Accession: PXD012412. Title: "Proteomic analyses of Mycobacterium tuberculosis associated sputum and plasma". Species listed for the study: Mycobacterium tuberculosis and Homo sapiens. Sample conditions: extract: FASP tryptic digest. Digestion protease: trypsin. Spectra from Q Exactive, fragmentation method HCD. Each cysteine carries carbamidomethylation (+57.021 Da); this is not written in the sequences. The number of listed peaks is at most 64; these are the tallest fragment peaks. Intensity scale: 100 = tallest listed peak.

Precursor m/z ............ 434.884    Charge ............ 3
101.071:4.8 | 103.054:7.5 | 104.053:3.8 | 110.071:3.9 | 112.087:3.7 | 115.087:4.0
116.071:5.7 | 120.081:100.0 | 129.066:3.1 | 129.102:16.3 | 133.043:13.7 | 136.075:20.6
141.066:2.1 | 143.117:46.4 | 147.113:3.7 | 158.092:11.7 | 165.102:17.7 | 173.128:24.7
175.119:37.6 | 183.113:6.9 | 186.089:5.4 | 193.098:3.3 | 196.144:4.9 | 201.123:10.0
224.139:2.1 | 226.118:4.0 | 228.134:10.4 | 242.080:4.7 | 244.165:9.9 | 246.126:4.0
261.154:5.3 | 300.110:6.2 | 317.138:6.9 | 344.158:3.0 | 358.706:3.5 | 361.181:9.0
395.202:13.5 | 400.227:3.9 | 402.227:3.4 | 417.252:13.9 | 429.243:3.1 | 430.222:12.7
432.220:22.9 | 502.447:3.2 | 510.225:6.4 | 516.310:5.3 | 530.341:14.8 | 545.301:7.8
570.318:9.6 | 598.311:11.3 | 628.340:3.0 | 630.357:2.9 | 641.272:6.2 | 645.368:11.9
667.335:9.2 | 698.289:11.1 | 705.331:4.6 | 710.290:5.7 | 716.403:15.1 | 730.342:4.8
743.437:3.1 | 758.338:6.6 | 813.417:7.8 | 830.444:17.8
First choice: CRIPACIAGER
Reliability: high
Other contenders: none
Mods: only the fixed ones
Molecular formula: C52H91N19O16S2
Backbone bonds with an ion: 7 of 10
Cleavage: one end was not made by the enzyme
Fragment annotation: 175.119: y1; 361.181: y3; 432.220: y4; 545.301: y5; 705.331: y6; 317.138: b2; 430.222: b3; 598.311: b5; 758.338: b6; 158.092: y1-NH3; 344.158: y3-NH3; 300.110: b2-NH3; 133.043: a1; 402.227: a3; 570.318: a5; 730.342: a6; 112.087: Imm-R-NH3